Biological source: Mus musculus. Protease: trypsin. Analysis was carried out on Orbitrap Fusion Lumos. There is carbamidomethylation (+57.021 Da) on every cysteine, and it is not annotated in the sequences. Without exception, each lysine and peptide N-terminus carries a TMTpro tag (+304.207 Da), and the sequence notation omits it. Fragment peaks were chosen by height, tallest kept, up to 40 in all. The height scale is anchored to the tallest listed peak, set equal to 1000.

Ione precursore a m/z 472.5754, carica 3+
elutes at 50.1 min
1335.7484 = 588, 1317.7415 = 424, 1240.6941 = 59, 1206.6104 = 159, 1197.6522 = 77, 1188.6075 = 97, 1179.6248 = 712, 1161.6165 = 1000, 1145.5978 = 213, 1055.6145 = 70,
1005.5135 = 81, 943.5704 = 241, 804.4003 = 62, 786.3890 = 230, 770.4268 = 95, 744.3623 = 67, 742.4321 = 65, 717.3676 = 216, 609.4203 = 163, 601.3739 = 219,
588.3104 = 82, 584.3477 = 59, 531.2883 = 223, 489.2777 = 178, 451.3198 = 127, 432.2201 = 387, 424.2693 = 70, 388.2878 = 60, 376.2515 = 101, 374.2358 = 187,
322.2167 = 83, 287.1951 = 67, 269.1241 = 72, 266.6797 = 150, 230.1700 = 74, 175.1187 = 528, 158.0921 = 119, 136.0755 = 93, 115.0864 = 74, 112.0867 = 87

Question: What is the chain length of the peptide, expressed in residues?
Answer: Number of residues: 9.

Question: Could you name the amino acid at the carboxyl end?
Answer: R = arginine.

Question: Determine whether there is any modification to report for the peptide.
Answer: Yes. Modification(s): phosphorylation on S3.

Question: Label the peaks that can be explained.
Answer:
- 175.12: y1
- 432.22: y4
- 531.29: y5
- 717.37: y6
- 376.25: b1
- 266.68: b2++
- 158.09: y1-NH3
- 786.39: y7-H3PO4
- 601.37: b3-H3PO4
- 112.09: Imm-R-NH3

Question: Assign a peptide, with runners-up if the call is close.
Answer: ARS[Phospho]WVGAER
Confidence: secure, 99%
Could also be: none

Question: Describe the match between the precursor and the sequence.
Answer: The calculated value is m/z 472.5754, and the resulting error is 0.0 ppm.

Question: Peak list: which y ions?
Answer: y1, y4, y5 and y6.

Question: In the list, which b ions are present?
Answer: b1 and b2.